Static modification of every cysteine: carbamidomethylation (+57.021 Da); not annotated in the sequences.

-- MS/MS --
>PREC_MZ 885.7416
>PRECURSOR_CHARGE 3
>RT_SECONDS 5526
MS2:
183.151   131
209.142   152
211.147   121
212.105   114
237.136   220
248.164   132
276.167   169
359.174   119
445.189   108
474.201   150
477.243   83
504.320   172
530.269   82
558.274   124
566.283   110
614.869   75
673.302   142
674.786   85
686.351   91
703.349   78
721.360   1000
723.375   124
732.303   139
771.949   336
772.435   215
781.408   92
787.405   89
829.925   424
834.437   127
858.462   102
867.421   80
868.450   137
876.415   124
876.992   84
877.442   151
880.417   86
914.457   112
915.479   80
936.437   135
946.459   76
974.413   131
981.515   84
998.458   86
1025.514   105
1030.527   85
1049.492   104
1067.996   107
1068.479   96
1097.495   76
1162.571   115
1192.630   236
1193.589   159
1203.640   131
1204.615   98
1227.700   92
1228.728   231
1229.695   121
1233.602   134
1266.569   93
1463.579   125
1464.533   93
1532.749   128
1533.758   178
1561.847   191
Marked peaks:
y7	721.360
int. DPNF	474.201
b6	673.302
b12²⁺	732.303
y2	248.164
b8	974.413
y8	834.437
b5	558.274
int. PNF	359.174
b4	445.189
b11²⁺	674.786
y9	981.515
y7-H2O	703.349
y19-NH3²⁺	1097.495
Assignment: GSYHLDWDKMDDPNFIPFGGDTK, 90%
Calculated monoisotopic mass: 2654.1748 Da
Cleavages seen: 10 of 22
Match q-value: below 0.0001
Protein's organism: Homo sapiens
Observed mass: 2654.203 Da
Residues whose order the peaks leave open: G1-H4, W7-D8, K9-D11, P13-N14, P17-D21, T22-K23

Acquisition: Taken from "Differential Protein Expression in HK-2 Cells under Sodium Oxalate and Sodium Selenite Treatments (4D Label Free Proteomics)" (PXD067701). The material is from Homo sapiens. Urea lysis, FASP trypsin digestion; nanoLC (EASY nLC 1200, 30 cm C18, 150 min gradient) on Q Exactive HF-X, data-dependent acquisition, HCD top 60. The protease here was trypsin. Fragmentation mode: HCD.